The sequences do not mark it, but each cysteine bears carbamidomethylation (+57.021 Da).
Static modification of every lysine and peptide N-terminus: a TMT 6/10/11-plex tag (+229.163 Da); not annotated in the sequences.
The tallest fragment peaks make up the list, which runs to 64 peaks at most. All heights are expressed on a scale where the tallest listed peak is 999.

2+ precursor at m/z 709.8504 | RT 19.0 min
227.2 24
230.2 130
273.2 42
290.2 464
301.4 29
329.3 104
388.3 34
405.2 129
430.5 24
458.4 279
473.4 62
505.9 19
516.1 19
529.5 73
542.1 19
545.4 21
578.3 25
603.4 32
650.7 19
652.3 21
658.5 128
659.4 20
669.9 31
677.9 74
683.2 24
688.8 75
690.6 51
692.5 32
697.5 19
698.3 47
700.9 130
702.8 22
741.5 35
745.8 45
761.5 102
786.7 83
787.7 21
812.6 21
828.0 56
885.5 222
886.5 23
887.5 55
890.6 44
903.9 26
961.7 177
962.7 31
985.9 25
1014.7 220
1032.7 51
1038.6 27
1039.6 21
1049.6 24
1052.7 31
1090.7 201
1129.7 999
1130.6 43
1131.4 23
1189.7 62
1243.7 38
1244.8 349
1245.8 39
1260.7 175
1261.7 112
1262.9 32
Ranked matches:
  VEAEQVEDDR - very high, 99%
Modifications: only the fixed ones
Calculated monoisotopic mass: 1417.6888 Da
Precursor mass error: -1.8 ppm
Matched intensity: 71%
Bond coverage: 9 of 9
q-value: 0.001
Protein's organism: Mus musculus
Measured neutral mass: 1417.686 Da
Order not fixed by the main ion series: none
Assignments: {"273.2": "y2-17", "290.2": "y2", "301.4": "a1", "329.3": "b1", "388.3": "y3-17", "405.2": "y3", "430.5": "a2", "458.4": "b2", "529.5": "b3", "658.5": "b4", "659.4": "b4 13C", "700.9": "prec-18^2+", "761.5": "y6", "786.7": "b5", "787.7": "b5 13C", "885.5": "b6", "886.5": "b6 13C", "890.6": "y7", "961.7": "y8", "962.7": "y8 13C", "1014.7": "b7", "1090.7": "y9", "1129.7": "b8", "1130.6": "b8 13C", "1244.8": "b9", "1245.8": "b9 13C"}

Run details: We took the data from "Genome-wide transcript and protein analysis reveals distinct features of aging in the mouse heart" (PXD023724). Sample: Mus musculus. Recorded for this sample: strain: Diversity Outbred; material: heart; mixed in run: 10 mice of ages 6, 12 and 18 months, both sexes. Proteins were subjected to digestion with trypsin. Acquisition: CID on Orbitrap Fusion. Low-resolution MS/MS; allow 0.5 m/z on fragment masses.